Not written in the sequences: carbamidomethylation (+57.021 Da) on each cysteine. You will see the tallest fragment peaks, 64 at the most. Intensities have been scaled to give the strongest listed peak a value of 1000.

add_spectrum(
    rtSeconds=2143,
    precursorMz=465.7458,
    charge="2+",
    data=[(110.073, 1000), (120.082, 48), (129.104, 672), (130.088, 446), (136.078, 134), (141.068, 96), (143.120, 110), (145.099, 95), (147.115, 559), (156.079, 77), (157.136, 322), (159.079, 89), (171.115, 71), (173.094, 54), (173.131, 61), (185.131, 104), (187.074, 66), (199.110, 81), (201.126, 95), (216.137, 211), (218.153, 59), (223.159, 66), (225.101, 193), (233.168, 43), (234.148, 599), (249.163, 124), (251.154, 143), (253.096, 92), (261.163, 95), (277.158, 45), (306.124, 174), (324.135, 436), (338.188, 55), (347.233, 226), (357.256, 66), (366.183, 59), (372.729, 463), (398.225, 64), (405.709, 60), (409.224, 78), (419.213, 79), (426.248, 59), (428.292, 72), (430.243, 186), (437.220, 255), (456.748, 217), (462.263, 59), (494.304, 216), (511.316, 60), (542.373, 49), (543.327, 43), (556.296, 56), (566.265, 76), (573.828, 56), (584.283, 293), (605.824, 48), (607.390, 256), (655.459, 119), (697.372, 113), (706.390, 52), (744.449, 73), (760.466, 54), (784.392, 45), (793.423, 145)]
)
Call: HSIMDLSK
Estimated confidence: very strong
Modified residues: none | Elemental formula: C39H67N11O13S | Precursor mass error: +14.0 ppm | Explained intensity: 41% | Cleavages seen: 7 of 7 | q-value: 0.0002 | Order taken from the database: none
Labelled peaks: 110.073 immonium H; 129.104 y1-H2O; 234.148 y2; 147.115 y1; 130.088 y1-NH3; 347.233 y3; 216.137 y2-H2O; 225.101 b2; 793.423 y7; 462.263 y4; 338.188 b3; 706.390 y6

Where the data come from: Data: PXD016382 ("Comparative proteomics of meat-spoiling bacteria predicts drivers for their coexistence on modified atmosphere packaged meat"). Recorded for this sample: material: bacterial cells; medium: meat simulation medium; time: exponential growth phase. The protein sample was treated with trypsin for digestion. Spectra from Q Exactive HF-X, fragmentation method HCD.